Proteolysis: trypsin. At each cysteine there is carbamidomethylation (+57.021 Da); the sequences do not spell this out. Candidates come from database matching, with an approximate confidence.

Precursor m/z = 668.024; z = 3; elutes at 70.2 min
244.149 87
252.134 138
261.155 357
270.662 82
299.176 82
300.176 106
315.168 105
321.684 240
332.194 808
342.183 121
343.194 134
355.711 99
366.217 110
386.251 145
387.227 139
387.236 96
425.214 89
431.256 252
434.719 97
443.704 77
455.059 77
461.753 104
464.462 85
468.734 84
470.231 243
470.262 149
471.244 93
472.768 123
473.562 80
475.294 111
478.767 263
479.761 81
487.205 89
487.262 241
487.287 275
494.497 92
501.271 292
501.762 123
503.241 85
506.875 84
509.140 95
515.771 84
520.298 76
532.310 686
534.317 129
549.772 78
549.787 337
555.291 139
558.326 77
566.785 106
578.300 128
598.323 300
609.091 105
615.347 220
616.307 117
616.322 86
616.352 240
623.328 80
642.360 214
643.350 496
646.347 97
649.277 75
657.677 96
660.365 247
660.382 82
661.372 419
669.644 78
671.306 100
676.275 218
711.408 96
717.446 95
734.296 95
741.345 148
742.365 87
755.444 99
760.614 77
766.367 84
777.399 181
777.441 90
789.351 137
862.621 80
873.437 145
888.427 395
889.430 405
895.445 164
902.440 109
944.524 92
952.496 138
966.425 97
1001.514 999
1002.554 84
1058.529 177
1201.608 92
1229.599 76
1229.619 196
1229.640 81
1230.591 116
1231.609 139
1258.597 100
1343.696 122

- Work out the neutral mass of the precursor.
  2001.050 Da = 3 × (m/z − 1.00728).

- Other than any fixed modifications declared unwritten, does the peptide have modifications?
  None.

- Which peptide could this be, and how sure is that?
  1. VLDFEHFLPMLQTVAKN - secure, 99%

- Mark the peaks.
  261.155 (y2), 315.168 (y3-NH3), 321.684 (y6-H2O^2), 332.194 (y3), 342.183 (int LPM), 387.227 (y7^2), 431.256 (y4), 501.271 (y9^2), 532.310 (y5), 549.787 (b9^2), 642.360 (y6-H2O), 643.350 (y6-NH3), 660.365 (y6), 741.345 (b6), 755.444 (y7-H2O), 777.399 (b13-H2O^2), 888.427 (b7), 889.430 (b7 13C), 895.445 (y15^2), 1001.514 (b8), 1201.608 (a10), 1229.599 (b10)

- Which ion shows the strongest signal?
  The ion observed at m/z 1001.514 is b8. It represents the first 8 residues (VLDFEHFL), charge 1+.

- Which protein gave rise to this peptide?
  Myosin light polypeptide 6 (MYL6, P60660), residues 64 to 80.